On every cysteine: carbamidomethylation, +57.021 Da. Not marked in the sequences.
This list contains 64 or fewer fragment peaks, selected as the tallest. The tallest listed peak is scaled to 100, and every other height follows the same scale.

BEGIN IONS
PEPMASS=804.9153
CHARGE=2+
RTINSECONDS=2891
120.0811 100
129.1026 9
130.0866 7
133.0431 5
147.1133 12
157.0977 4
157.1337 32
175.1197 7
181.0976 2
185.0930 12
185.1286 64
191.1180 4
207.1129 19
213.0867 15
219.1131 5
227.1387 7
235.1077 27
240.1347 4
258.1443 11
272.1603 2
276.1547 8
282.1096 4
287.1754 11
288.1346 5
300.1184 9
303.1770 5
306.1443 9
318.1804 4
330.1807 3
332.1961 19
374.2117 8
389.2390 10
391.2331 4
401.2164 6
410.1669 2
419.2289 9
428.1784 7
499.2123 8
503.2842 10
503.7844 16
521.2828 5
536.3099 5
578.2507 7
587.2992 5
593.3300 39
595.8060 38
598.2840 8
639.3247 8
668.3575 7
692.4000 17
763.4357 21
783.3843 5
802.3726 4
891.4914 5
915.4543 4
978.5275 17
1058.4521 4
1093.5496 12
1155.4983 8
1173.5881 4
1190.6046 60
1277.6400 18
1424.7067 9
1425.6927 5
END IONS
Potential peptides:
- LAFSPDSQAVGFLEK, 99%
Calculated mass: 1607.8195 Da
Precursor mass error: -2.2 ppm
Explained intensity: 84%
Cleavages seen: 13 of 14
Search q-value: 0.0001
Protein: Adventurous gliding motility protein AglU (aglU, Q1D806)
Precursor neutral mass: 1607.816 Da
Order taken from the database: L1-A2
Peak assignments: 120.0811: immonium F, 129.1026: y(1)-H2O+, 130.0866: y(1)-NH3+, 147.1133: y(1)+, 157.0977: int(VG), 157.1337: a(2)+, 185.0930: int(SP), 185.1286: b(2)+, 191.1180: int(AF-CO), 207.1129: int(FS-CO), 213.0867: int(PD), 219.1131: int(AF), 235.1077: int(FS), 258.1443: y(2)-H2O+, 276.1547: y(2)+, 282.1096: int(SPD-H2O), 288.1346: int(AFS-H2O), 300.1184: int(SPD), 306.1443: int(AFS), 318.1804: int(GFL), 332.1961: b(3)+, 389.2390: y(3)+, 391.2331: a(4)+, 401.2164: b(4)-H2O+, 419.2289: b(4)+, 428.1784: int(PDSQ), 499.2123: int(PDSQA), 536.3099: y(4)+, 587.2992: y(11)-NH3++, 593.3300: y(5)+, 595.8060: y(11)++, 598.2840: int(PDSQAV), 639.3247: y(12)++, 692.4000: y(6)+, 763.4357: y(7)+, 891.4914: y(8)+, 978.5275: y(9)+, 1093.5496: y(10)+, 1173.5881: y(11)-NH3+, 1190.6046: y(11)+, 1277.6400: y(12)+, 1424.7067: y(13)+

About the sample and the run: The sample was sourced from Myxococcus xanthus DK 1622. Sample details: strain: DK1622 derivative. Cleaved with trypsin. Instrument of acquisition: Q Exactive.